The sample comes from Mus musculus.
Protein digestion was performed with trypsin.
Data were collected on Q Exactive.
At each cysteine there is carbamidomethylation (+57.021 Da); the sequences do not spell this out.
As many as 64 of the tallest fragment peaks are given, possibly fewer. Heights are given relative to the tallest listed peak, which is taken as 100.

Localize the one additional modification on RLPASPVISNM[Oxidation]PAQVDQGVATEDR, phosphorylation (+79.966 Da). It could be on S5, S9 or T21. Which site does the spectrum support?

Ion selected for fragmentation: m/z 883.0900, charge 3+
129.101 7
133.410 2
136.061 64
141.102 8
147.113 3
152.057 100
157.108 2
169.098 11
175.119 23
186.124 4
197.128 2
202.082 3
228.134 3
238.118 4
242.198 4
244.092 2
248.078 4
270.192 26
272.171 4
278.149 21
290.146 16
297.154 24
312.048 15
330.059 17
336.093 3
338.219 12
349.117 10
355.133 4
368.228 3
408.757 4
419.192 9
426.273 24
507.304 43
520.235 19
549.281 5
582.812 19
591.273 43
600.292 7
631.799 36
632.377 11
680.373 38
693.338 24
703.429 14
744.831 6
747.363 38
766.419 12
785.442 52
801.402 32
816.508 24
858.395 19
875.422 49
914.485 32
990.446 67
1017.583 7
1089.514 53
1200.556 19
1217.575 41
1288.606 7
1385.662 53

Evidence: b7 at 801.402 and b8 at 914.485. Fits S5. Does not fit S9. S5, not T21, is consistent with y9 at 990.446, y10 at 1089.514 and y13 at 1385.662. The position is S5, as in RLPAS[Phospho]PVISNM[Oxidation]PAQVDQGVATEDR.

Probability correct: 99%
Ions assigned: 175.119: y1; 290.146: y2; 419.192: y3; 520.235: y4; 591.273: y5; 747.363: y7; 875.422: y8; 990.446: y9; 1089.514: y10; 1217.575: y11; 1288.606: y12; 1385.662: y13; 693.338: y13²⁺; 270.192: b2; 801.402: b7; 914.485: b8; 631.799: b11²⁺; 157.108: y1-H2O; 858.395: y8-NH3; 1200.556: y11-NH3; 600.292: y11-H2O²⁺; 507.304: b5-H3PO4; 703.429: b7-H3PO4; 816.508: b8-H3PO4; 408.757: b8-H3PO4²⁺; 1017.583: b10-H3PO4; 549.281: b10-H2O²⁺; 582.812: b11-H3PO4²⁺; 242.198: a2; 141.102: internal-PA-CO; 169.098: internal-PA; 197.128: internal-PV; 202.082: internal-SN; 228.134: internal-QV; 244.092: internal-DQ; 297.154: internal-PAQ; 336.093: internal-PAS[Phospho]; 349.117: internal-SNM[Oxidation]